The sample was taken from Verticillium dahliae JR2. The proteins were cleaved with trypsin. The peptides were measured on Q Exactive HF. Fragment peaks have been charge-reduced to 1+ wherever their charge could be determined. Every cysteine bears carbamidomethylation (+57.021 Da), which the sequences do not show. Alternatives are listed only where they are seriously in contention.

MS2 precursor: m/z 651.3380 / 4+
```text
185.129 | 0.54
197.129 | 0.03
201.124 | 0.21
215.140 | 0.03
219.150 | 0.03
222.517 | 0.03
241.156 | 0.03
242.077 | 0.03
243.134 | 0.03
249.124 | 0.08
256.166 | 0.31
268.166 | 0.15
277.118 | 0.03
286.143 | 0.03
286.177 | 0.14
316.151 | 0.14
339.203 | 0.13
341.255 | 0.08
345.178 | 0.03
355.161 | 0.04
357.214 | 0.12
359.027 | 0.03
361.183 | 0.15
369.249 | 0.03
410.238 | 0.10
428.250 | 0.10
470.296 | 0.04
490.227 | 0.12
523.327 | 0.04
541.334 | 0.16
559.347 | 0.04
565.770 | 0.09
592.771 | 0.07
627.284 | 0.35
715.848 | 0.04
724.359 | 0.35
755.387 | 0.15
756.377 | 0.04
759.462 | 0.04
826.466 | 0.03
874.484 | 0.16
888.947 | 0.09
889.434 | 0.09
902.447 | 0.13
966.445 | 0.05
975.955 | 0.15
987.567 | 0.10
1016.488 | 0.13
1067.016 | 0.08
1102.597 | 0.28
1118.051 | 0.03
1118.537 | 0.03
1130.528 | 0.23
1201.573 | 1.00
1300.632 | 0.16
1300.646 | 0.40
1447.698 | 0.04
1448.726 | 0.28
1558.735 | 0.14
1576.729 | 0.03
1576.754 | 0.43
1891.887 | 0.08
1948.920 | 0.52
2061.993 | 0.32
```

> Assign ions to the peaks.
y3 +GER: 361.183
y4 +E: 490.227
y5 +H: 627.284
y6 +K: 755.387
y7 +F: 902.447
y8 +N: 1016.488
y9 +N: 1130.528
y9 2+: 565.770
y10 +A: 1201.573
y11 +V: 1300.646
y12 +F: 1447.698
y12 2+: 724.359
y13 +E: 1576.754
y15 2+ +SL: 888.947
y16 +D: 1891.887
y17 +G: 1948.920
y18 +L: 2061.993
y19 2+ +A: 1067.016
b2 +LA: 185.129
b3 +A: 256.166
b4 +I: 369.249
b5 +T: 470.296
b6 +A: 541.334
b9 +LGD: 826.466
y10-NH3 2+: 592.771
y12-NH3 2+: 715.848
y13-H2O: 1558.735
y17-NH3 2+: 966.445
b6-H2O: 523.327
a4: 341.255
int IT-H2O: 197.129
int SL: 201.124
int IT: 215.140
int LE: 243.134
int EF-CO: 249.124
int AIT-H2O: 268.166
int EF: 277.118
int AIT: 286.177
int DSL: 316.151
int AAIT: 357.214

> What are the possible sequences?
* LAAITALGDSLEFVANNFKHEGER, probability 99%